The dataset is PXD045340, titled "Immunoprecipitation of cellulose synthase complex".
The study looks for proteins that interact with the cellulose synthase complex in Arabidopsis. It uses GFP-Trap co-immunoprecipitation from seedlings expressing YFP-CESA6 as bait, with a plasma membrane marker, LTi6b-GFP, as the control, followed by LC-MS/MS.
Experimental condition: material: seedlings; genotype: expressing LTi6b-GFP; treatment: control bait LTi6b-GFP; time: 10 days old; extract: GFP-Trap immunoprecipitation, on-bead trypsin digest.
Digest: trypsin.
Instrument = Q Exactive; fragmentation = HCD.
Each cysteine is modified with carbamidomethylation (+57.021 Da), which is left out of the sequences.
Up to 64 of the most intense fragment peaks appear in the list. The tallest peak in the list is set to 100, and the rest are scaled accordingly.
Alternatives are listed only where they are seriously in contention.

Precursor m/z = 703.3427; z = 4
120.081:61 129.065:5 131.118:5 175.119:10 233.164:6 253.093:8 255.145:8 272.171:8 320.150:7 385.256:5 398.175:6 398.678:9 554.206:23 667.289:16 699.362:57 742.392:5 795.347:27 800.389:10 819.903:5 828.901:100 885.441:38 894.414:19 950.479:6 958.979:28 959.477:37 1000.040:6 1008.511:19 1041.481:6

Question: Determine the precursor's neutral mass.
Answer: The value is 2809.342 Da, the product of (m/z − 1.00728) and 4.

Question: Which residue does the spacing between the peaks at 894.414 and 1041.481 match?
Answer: The difference is 147.067, which corresponds to phenylalanine (F), residue mass 147.068.

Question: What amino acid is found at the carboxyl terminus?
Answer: R, that is, arginine.

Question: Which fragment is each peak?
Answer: y1 +R at 175.119, y2 +P at 272.171, y3 +L at 385.256, y6 +NNE at 742.392, y12++ at 699.362, y14++ +SD at 800.389, y15++ +G at 828.901, y16++ +L at 885.441, y17++ +F at 958.979, y18++ +V at 1008.511, b2 +DH at 253.093, b5 +PGM(+15.99) at 554.206, b6 +I at 667.289, b7 +Q at 795.347, b7++ at 398.175, b8 +V at 894.414, b9 +F at 1041.481, y2-NH3 at 255.145, y15-H2O++ at 819.903, imm. F at 120.081, y17++ isotope at 959.477

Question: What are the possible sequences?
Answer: DHPGM(+15.99)IQVFLGSDGVRDVENNELPR (98%)

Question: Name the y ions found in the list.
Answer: y1, y2, y3, y6, y12, y14, y15, y16, y17 and y18.

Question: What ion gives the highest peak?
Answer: m/z 828.901 is y15++: the last 15 residues (GSDGVRDVENNELPR), charge 2+.

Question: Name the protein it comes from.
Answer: Cellulose synthase A catalytic subunit 6 [UDP-forming] (CESA6, Q94JQ6), residues 497 to 521 (not unique: other genes encoding it, 2).

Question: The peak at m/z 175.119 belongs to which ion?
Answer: Assignment for m/z 175.119: y1, i.e. the last residue (R), charge 1+.